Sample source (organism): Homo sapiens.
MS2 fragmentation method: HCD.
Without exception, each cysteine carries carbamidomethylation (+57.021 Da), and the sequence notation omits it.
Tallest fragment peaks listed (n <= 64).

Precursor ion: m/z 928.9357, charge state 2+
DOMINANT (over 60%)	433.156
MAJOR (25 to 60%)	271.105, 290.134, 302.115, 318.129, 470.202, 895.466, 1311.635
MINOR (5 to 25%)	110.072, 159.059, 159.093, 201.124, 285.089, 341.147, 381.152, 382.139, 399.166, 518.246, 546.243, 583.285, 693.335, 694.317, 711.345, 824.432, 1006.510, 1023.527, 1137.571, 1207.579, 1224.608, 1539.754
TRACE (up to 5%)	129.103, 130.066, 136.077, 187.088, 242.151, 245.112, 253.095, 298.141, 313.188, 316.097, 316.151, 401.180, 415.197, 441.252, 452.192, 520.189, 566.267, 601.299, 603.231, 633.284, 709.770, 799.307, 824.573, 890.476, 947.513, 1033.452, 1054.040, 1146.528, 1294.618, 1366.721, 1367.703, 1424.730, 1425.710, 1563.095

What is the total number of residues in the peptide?
It has 16 residues.

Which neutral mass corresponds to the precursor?
It comes to 1855.857 Da, via (m/z − 1.00728) × 2.

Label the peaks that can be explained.
271.105	y2+ +HD
399.166	y3+ +Q
470.202	y4+ +A
583.285	y5+ +I
711.345	y6+ +Q
824.432	y7+ +I
895.466	y8+ +A
1023.527	y9+ +Q
1137.571	y10+ +N
1224.608	y11+ +S
1311.635	y12+ +S
1424.730	y13+ +L
1539.754	y14+ +D
318.129	b2+ +MW
433.156	b3+ +D
546.243	b4+ +L
1033.452	b9+
1146.528	b10+ +I
253.095	y2-H2O+
381.152	y3-H2O+
382.139	y3-NH3+
452.192	y4-H2O+
566.267	y5-NH3+
693.335	y6-H2O+
694.317	y6-NH3+
1006.510	y9-NH3+
1207.579	y11-NH3+
1294.618	y12-NH3+
290.134	a2+
518.246	a4+
201.124	internal LS
242.151	internal IQ
298.141	internal DLS-H2O
302.115	internal WD
313.188	internal QAI
316.151	internal DLS
401.180	internal SNQA
415.197	internal WDL
110.072	imm. H
159.093	imm. W

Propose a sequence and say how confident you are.
MWDLSSNQAIQIAQHD
Certainty: 99%

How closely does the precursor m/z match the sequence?
Calculation gives m/z 928.9334, hence an error of +2.4 ppm.

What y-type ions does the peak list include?
y2, y3, y4, y5, y6, y7, y8, y9, y10, y11, y12, y13 and y14.

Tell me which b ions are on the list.
b2, b3, b4, b9 and b10.

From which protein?
mRNA export factor RAE1 (RAE1, P78406), residues 112 to 127.